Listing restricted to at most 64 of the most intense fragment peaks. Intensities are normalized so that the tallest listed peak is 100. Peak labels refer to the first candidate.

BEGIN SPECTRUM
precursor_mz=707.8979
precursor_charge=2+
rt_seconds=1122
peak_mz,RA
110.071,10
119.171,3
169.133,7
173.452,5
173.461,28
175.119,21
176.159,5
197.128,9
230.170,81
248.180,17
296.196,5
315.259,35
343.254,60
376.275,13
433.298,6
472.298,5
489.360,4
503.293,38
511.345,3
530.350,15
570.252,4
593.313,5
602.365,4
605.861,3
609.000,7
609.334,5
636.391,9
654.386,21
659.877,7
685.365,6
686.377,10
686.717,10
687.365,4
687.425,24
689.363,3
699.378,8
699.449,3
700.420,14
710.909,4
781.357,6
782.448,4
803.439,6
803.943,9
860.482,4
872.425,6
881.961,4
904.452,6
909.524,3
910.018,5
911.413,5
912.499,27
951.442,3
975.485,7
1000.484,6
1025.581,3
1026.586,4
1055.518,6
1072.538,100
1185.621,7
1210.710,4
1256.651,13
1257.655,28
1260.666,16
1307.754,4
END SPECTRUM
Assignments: 175.12 = y1, 230.17 = cleaved tag, 315.26 = a1, 343.25 = b1, 503.29 = y4, 511.35 = b3, 570.25 = int. PANTAD, 689.36 = y6, 699.38 = p-NH3^2, 904.45 = y8, 912.50 = b7, 975.49 = y9, 1025.58 = b8, 1026.59 = b8 13C, 1055.52 = y10-NH3, 1072.54 = y10
Plausible peptides: {"[+229.1629]-LPANTADISQR": "99%"}
Mods: a TMT 6/10/11-plex tag on the N-terminus | Calculated mass: 1413.7779 Da | Intensity explained: 50% | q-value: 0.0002 | Precursor neutral mass: 1413.781 Da | Order not fixed by the main ion series: N4-T5, A6-D7, S9-Q10

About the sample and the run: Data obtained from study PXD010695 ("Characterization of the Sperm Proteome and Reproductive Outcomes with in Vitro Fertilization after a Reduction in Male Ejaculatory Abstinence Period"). Sample species: Homo sapiens. Experimental condition: material: sperm from semen; clinical group: normal. Proteins were subjected to digestion with trypsin. Instrument: Orbitrap Fusion; fragmentation: HCD.